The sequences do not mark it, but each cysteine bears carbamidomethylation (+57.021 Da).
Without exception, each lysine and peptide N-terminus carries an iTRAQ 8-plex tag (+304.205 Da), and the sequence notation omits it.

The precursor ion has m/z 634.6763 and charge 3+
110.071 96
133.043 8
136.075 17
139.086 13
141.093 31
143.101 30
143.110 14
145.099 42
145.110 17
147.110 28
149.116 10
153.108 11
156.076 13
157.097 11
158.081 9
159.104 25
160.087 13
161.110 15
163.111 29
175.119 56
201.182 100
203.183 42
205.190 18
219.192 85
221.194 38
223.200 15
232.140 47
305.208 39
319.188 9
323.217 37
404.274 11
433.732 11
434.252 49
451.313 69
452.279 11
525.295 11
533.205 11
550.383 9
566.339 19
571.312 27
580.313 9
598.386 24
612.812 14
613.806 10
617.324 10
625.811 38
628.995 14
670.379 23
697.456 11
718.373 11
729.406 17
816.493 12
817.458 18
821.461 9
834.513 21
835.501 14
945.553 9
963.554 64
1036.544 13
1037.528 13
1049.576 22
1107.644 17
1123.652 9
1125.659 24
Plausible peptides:
1. TSSLGATNHYDK (75%)
Fragment assignments: 451.313 y1 +K | 566.339 y2 +D | 729.406 y3 +Y | 433.732 y4^2 +H | 580.313 b3 +TSS | 821.461 b6 +LGA | 1036.544 b8 +TN | 628.995 precursor-17^3 | 110.071 Imm-H | 136.075 Imm-Y | 305.208 whole tag

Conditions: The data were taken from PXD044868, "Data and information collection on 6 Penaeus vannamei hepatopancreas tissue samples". The specimen is from Penaeus vannamei. Enzyme: trypsin. Measurements were performed with Q Exactive HF as the instrument.